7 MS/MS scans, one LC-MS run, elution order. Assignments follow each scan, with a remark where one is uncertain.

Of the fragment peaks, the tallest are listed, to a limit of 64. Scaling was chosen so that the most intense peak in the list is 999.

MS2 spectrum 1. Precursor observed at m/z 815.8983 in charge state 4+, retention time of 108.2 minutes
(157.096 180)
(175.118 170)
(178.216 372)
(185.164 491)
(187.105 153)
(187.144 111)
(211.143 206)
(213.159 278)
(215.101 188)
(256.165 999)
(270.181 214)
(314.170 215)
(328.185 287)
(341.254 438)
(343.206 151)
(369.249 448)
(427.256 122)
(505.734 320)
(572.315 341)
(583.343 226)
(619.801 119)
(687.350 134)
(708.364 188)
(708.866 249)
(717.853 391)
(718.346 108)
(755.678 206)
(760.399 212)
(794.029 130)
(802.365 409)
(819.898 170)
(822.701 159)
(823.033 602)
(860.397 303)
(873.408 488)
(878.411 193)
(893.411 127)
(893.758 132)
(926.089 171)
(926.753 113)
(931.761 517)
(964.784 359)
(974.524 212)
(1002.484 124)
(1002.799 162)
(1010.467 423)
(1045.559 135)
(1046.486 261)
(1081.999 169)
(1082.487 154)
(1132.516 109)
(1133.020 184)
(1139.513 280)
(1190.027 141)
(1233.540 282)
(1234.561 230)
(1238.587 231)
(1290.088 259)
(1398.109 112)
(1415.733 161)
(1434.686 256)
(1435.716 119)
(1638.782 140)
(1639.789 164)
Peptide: VGVIVDVLSDTASNHN[+0.9840]GFPVVEHADDTQPAR
Assignment confidence: fairly high, 85%
Other contenders: VGVIVDVLSDTASN[+0.9840]HNGFPVVEHADDTQPAR, very low, 15%
Protein match: H(+)/Cl(-) exchange transporter 7 (CLCN7, P51798) | Order not fixed by the main ion series: V1-G2, S13-N16, G17-F18, P19-V20, T27-Q28, P29-A30
Peak identities for the leading candidate:
157.10,b2
175.12,y1
185.16,internal VI-CO
213.16,internal VI
215.10,internal VD
256.17,b3
270.18,internal GVI
314.17,internal VDV
328.19,internal IVD
341.25,a4
343.21,y3
369.25,b4
427.26,internal VIVD
505.73,y9 2+
572.32,y5
583.34,b6
619.80,y11 2+
687.35,y6
717.85,y13 2+
802.37,y7
819.90,y15 2+
822.70,y23 3+
860.40,y24 3+
873.41,y8
893.41,y25 3+
931.76,y26 3+
964.78,y27 3+
1002.48,y28 3+
1010.47,y9
1046.49,y19 2+
1082.00,y20 2+
1132.52,y21 2+
1133.02,y21 2+ iso1
1139.51,y10
1190.03,y22 2+
1233.54,y23 2+
1238.59,y11
1290.09,y24 2+
1434.69,y13
1638.78,y15
1639.79,y15 iso1

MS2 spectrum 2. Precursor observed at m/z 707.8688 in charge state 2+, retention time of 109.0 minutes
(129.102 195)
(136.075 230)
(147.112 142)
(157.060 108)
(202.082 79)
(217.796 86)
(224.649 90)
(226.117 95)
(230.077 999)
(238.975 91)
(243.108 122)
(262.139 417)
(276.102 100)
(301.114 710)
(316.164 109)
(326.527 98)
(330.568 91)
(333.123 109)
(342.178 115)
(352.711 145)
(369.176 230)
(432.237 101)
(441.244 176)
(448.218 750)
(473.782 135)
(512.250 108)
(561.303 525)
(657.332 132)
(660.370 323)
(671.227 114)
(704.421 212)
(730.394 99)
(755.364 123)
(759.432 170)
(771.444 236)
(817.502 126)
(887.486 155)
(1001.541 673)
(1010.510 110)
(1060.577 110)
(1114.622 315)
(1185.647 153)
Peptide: N[+0.9840]NALNQVVLWDK
Assignment confidence: low, 55%
Other contenders: NN[+0.9840]ALNQVVLWDK, low, 45%
Protein match: Signal peptidase complex subunit 3 (SPCS3, P61009)
Peak identities for the leading candidate:
129.10,y1-H2O
147.11,y1
202.08,a2
230.08,b2
243.11,internal NQ
262.14,y2
301.11,b3
342.18,internal NQV
441.24,internal NQVV
448.22,y3
561.30,y4
660.37,y5
755.36,b7
759.43,y6
887.49,y7
1001.54,y8
1114.62,y9
1185.65,y10

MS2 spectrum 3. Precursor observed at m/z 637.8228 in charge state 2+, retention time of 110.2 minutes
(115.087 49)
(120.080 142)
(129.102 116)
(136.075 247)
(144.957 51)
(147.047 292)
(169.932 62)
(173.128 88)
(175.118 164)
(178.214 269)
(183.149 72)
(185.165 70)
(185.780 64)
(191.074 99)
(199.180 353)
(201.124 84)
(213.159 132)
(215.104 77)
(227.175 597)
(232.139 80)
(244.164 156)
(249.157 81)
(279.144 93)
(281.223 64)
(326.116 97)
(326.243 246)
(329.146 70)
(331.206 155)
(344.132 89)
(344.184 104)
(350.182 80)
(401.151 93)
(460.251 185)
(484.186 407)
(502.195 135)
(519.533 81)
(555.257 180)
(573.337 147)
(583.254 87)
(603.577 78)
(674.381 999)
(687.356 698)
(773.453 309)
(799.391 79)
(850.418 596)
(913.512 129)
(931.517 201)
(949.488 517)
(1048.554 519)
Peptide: C[+39.9949]SLGTVTLEVGR
Assignment confidence: medium, 70%
Other contenders: something unlisted, very low, 30%
Peak identities:
175.12,y1
232.14,y2
326.12,b3-H2O
331.21,y3
344.13,b3
344.18,internal TLE
401.15,b4
460.25,y4
484.19,b5-H2O
502.20,b5
573.34,y5
583.25,b6-H2O
674.38,y6
773.45,y7
913.51,y9-H2O
931.52,y9

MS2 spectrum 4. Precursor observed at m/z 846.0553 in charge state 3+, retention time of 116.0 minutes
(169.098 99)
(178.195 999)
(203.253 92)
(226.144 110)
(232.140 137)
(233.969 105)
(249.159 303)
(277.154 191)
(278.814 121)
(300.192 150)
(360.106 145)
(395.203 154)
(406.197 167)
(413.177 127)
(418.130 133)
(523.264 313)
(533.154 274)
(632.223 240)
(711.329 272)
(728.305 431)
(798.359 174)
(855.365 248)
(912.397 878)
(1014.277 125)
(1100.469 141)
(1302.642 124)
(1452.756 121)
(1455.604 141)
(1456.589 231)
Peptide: unassigned

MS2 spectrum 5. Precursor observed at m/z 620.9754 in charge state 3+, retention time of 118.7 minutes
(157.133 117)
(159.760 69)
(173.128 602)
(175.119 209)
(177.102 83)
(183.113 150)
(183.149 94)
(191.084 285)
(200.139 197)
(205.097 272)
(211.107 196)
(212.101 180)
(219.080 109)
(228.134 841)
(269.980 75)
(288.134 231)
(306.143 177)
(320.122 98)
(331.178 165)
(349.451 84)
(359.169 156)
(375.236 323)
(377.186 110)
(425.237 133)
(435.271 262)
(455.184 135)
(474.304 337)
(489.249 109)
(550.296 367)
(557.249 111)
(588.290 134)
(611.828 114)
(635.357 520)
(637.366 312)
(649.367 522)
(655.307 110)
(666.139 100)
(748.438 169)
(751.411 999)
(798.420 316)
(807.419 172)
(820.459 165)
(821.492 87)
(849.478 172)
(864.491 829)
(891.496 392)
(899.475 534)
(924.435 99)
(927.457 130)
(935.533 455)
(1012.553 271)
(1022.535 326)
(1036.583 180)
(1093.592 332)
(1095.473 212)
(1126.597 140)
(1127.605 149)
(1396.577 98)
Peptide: TVTDHTPMETVVDIFR
Assignment confidence: fairly high, 90%
Other contenders: nothing close
Protein match: H(+)/Cl(-) exchange transporter 4 (CLCN4, P51793) | Order not fixed by the main ion series: T1-T6, P7-E9, I14-F15
Peak identities:
173.13,a2
175.12,y1
183.11,b2-H2O
425.24,y7 2+
435.27,y3
550.30,y4
557.25,b10 2+
649.37,y5
655.31,b6
748.44,y6
849.48,y7
1095.47,b10-H2O

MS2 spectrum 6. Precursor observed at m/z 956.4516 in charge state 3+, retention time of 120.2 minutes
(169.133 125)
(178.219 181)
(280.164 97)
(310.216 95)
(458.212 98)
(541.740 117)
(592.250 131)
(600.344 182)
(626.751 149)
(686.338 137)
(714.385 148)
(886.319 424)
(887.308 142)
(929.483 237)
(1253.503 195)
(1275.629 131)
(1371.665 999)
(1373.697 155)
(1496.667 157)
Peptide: C[+57.0215]Q[-17.0265]THQTM[+15.9949]PVTSILPMDVSQNPLASGR
Assignment confidence: very low, 20%
Other contenders: C[+57.0215]QTHQ[-17.0265]TM[+15.9949]PVTSILPMDVSQNPLASGR, very low, 20%; something unlisted, low, 60%
Peak identities for the leading candidate:
592.25,b10 2+
600.34,y6
626.75,b11-H2O 2+
686.34,y13 2+
714.39,y7
886.32,b7
929.48,y9
1253.50,b11-NH3
1371.67,y13
1496.67,b13

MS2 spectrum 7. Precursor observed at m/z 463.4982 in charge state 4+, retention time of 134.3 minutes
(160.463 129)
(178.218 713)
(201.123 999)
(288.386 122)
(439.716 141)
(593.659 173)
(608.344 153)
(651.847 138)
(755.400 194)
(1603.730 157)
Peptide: none found

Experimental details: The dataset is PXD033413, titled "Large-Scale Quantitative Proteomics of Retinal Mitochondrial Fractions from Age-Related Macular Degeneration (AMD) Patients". The analysed material came from Homo sapiens. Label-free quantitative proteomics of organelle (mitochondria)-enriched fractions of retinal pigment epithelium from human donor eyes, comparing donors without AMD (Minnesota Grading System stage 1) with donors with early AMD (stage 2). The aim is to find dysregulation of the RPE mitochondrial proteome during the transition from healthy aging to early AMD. Proteins were subjected to digestion with trypsin. Source instrument: Orbitrap Fusion Lumos.